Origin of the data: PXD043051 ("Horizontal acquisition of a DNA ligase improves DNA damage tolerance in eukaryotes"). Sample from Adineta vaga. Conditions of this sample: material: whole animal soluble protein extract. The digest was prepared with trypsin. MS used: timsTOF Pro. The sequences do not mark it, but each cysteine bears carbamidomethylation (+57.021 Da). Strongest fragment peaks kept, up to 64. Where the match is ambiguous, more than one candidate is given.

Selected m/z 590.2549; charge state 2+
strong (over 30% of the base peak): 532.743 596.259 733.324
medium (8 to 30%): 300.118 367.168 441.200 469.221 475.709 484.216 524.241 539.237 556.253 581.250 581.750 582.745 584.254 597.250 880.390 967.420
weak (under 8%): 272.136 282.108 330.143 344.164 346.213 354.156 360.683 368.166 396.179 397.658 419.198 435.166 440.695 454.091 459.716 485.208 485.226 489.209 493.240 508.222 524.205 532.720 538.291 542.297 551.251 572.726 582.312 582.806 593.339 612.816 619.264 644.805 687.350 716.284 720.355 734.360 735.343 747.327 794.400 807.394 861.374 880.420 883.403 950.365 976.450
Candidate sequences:
1. DPSFHGCGFR | near certain
Modifications: only the fixed ones; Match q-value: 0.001; Order not fixed by the main ion series: C7-R10
Assignments:
282.108	b3-H2O
300.118	b3
367.168	y6++
440.695	y7++
469.221	int PSFH
475.709	y8-NH3++
484.216	y8++
532.743	y9++
539.237	y4
556.253	a5
581.250	precursor-H2O++
581.750	precursor-NH3++
584.254	b5
596.259	y5
716.284	y6-NH3
733.324	y6
880.390	y7
967.420	y8